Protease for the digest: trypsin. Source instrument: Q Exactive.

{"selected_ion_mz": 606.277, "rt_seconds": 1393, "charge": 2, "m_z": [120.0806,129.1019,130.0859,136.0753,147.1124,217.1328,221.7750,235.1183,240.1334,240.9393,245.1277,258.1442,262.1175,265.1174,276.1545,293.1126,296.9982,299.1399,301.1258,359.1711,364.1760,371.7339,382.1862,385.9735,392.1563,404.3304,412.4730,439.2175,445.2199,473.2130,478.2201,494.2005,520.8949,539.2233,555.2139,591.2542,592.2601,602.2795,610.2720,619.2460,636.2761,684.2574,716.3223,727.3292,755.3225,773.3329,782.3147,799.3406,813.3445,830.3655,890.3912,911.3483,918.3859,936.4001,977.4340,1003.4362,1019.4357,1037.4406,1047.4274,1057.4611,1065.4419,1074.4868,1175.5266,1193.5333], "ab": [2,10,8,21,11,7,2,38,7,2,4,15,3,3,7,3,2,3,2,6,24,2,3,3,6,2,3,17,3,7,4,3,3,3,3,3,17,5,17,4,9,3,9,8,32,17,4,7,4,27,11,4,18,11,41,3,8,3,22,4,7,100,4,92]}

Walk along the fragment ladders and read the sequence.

Since the precursor at m/z 606.277 has charge 2+, its neutral mass is 1210.539 Da.

Starting from water plus a proton (19.018), the y series reads from the C-terminus:
y1 147.1124: +128.0946 = K
y2 276.1545: +129.0421 = E
y3 439.2175: +163.0630 = Y
y4 602.2795: +163.0620 = Y
y5 716.3223: +114.0428 = N
y6 830.3655: +114.0432 = N
y7 977.4340: +147.0685 = F
y8 1074.4868: +97.0528 = P
Difference between MH+ and the last y ion: 137.06 = H

Starting from a proton (1.007), the b series reads from the N-terminus:
b2 235.1183: +234.1110 = a gap that could be A + Y, or F + S, or H + P
b3 382.1862: +147.0679 = F
b5 610.2720: +228.0858 = a gap that could be M + P, or N + N
b6 773.3329: +163.0609 = Y
b7 936.4001: +163.0672 = Y
b8 1065.4419: +129.0418 = E
Delta (MH+ - H2O - last b): 128.09 = K

HPFNNYYEK is the matched peptide, and its calculated mass is 1210.541 Da.

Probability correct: 99%
Marked peaks: immonium F at 120.0806, y1-H2O at 129.1019, y1-NH3 at 130.0859, immonium Y at 136.0753, y1 at 147.1124, PF-CO internal at 217.1328, b2 at 235.1183, PF internal at 245.1277, y2-H2O at 258.1442, FN internal at 262.1175, YE-CO internal at 265.1174, y2 at 276.1545, YE internal at 293.1126, PFN internal at 359.1711, b3-H2O at 364.1760, b3 at 382.1862, NNY internal at 392.1563, y3 at 439.2175, PFNN internal at 473.2130, b4-H2O at 478.2201, FNNY internal at 539.2233, NNYY internal at 555.2139, b5-H2O at 592.2601, y4 at 602.2795, b5 at 610.2720, PFNNY internal at 636.2761, y5 at 716.3223, b6-H2O at 755.3225, b6 at 773.3329, PFNNYY internal at 799.3406, y6-NH3 at 813.3445, y6 at 830.3655, b7-H2O at 918.3859, b7 at 936.4001, y7 at 977.4340, a8 at 1037.4406, b8-H2O at 1047.4274, y8-NH3 at 1057.4611, b8 at 1065.4419, y8 at 1074.4868